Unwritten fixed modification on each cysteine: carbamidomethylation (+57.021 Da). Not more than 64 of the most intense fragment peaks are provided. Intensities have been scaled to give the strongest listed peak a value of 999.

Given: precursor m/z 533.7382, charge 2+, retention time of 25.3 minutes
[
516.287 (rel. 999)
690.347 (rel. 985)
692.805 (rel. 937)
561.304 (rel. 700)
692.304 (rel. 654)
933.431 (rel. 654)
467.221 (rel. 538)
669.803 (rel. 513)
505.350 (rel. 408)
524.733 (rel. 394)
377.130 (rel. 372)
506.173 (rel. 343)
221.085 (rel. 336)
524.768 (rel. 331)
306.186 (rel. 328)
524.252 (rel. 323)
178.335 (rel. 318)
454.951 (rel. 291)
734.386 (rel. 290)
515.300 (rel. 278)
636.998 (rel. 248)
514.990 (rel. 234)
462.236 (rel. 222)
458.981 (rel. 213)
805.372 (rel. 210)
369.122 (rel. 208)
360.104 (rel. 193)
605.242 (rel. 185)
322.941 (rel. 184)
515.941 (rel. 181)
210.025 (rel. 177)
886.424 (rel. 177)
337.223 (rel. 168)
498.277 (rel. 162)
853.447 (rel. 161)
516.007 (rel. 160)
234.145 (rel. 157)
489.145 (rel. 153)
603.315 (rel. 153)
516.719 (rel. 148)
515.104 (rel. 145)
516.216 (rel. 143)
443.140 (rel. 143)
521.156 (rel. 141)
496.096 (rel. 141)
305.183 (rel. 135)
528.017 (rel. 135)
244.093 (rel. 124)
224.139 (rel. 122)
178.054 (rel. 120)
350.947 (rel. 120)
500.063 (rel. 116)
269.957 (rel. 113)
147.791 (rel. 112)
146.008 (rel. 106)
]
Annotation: 377.130 = y3 +DQD; 506.173 = y4 +E; 605.242 = y5 +V; 462.236 = b4; 561.304 = b5 +V; 690.347 = b6 +E; 805.372 = b7 +D; 933.431 = b8 +Q; 244.093 = y2-H2O; 360.104 = y3-NH3; 489.145 = y4-NH3; 224.139 = b2-H2O; 524.733 = precursor-H2O++
Proposed sequence: QIGYVEDQD
Posterior probability: 0.99
Could also be: nothing close
Mods: none
Calculated monoisotopic mass: 1065.4615 Da
Error: +0.4 ppm
Matched intensity: 30%
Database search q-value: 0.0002
From protein: GTPase Era (era, P64084)
Neutral mass: 1065.462 Da

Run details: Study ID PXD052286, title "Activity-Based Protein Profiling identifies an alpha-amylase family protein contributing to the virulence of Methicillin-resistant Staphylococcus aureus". The sample was obtained from Staphylococcus aureus. Activity-based protein profiling was used to find active retaining glycosidases in methicillin-resistant Staphylococcus aureus as possible drug targets. Live USA300 JE2 cells were labelled with a cocktail of three biotinylated glycosidase probes or with DMSO vehicle, in three biological replicates, and the probe-bound proteins were enriched on streptavidin and identified by LC-MS/MS. Candidate enzymes were then tested by CRISPRi silencing for growth, biofilm formation and virulence. Live cells labelled with biotinylated probes (2 µM) or DMSO, lysed in RIPA, streptavidin enrichment, on-bead trypsin digestion, C18 cleanup; nanoLC C18 60 min gradient, Orbitrap Exploris 480 DDA Top20; Proteome Discoverer 2.5. The sample: strain: USA300 JE2; material: cells; medium: tryptic soy agar with 100 mM MgCl2; time: 24 h growth; extract: streptavidin enrichment of probe-labelled proteins. Protease used: trypsin. Method used for fragmentation: CID.